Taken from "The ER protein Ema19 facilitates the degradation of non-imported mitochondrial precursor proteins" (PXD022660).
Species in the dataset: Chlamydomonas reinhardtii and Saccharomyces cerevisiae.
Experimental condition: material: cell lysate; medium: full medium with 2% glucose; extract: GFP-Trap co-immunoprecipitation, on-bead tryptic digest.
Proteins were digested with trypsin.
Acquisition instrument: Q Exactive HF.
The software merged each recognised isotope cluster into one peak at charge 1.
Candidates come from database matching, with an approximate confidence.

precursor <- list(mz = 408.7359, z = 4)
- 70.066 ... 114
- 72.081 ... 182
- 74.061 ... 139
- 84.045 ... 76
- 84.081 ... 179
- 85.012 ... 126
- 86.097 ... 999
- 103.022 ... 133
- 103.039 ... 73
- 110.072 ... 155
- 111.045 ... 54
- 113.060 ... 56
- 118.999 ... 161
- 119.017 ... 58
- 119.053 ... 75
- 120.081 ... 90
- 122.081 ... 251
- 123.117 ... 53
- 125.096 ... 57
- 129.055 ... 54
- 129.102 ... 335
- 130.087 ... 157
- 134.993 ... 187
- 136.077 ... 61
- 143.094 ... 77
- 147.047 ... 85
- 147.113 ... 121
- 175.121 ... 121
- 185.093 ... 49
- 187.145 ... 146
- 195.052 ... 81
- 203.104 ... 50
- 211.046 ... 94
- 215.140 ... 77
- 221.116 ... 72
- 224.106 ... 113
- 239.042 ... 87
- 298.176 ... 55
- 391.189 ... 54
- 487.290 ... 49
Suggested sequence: TTLETILNDKDIKK
How sure: 0.60
Precursor neutral mass: 1630.914 Da
Matched peaks:
- 147.113: y1
- 74.061: y1++
- 487.290: y8++
- 203.104: b2
- 129.102: y1-H2O
- 130.087: y1-NH3
- 185.093: b2-H2O
- 298.176: b3-H2O
- 84.045: Imm-E-H2O
- 84.081: Imm-K-NH3
- 86.097: Imm-L/I